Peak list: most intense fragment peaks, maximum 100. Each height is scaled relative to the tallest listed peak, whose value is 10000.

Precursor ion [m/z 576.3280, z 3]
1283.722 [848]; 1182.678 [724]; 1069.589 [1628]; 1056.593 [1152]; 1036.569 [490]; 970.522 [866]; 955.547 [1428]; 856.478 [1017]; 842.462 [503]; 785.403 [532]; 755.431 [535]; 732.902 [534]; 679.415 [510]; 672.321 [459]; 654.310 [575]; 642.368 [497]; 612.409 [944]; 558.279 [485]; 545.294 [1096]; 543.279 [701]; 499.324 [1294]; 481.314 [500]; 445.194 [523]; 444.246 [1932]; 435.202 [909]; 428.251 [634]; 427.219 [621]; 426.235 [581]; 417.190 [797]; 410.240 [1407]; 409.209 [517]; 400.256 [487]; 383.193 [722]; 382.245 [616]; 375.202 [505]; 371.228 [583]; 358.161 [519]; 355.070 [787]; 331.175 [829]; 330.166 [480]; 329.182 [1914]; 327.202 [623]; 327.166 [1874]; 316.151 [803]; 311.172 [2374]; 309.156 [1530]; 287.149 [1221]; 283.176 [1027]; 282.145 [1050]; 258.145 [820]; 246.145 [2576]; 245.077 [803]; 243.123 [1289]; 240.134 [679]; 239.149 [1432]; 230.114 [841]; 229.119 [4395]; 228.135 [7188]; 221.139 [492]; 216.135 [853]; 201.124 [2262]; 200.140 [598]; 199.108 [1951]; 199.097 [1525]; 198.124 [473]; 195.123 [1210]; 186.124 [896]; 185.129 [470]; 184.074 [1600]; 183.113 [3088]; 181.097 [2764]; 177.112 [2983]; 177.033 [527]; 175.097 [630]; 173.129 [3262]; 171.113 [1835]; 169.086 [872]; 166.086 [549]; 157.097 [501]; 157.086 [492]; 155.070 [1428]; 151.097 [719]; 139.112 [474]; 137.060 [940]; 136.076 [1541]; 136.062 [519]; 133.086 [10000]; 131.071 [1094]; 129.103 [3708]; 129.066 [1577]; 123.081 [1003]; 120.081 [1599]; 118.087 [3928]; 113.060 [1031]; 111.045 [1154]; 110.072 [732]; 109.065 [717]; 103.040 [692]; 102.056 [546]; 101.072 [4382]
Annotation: y1 at 118.09; y2 at 246.15; y4 at 444.25; y5 at 545.29; b2 at 129.07; b3 at 228.14; b4 at 329.18; b5 at 428.25; b6 at 543.28; b7 at 672.32; b8 at 785.40; b10 at 970.52; b11 at 1069.59; b12 at 1182.68; b13 at 1283.72; b13^2 at 642.37; y2-17 at 229.12; y3-17 at 330.17; y4-18 at 426.24; y4-17 at 427.22; b4-18 at 311.17; b5-18 at 410.24; b7-18 at 654.31; b15-17^2 at 732.90; a2 at 101.07; a3 at 200.14; a5 at 400.26; internal GVT-18 at 240.13; internal GVT at 258.15; internal PTQ-18 at 309.16; internal TVD at 316.15; internal PTQ at 327.17; internal DEL at 358.16; internal TVDE at 445.19; imm(E) at 102.06
Suggested sequence: AGVTVDELGKVLTPTQV
Match probability: 99%
Error: +6.3 ppm
Bond coverage: 13 of 16

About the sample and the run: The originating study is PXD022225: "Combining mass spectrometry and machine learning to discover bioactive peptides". The sample analysed here came from Mus musculus. Peptidome map of seven metabolically active mouse tissues (liver, muscle, ileum, brain, pancreas, epididymal and subcutaneous fat) from four diabetes-research mouse groups: leptin receptor-deficient db/db versus db/+ on C57BL/KS, and C57BL/6J on low-fat versus high-fat diet, with 12 animals per group. The data were used to train a machine learning model that ranks candidate bioactive peptides, some of which were then tested for function. Conditions of this sample: material: brain; strain: C57BL/KS; genotype: Lepr db/+; health: lean control; time: age 15 weeks. No protease was used to prepare these peptides. Ions fragmented via HCD.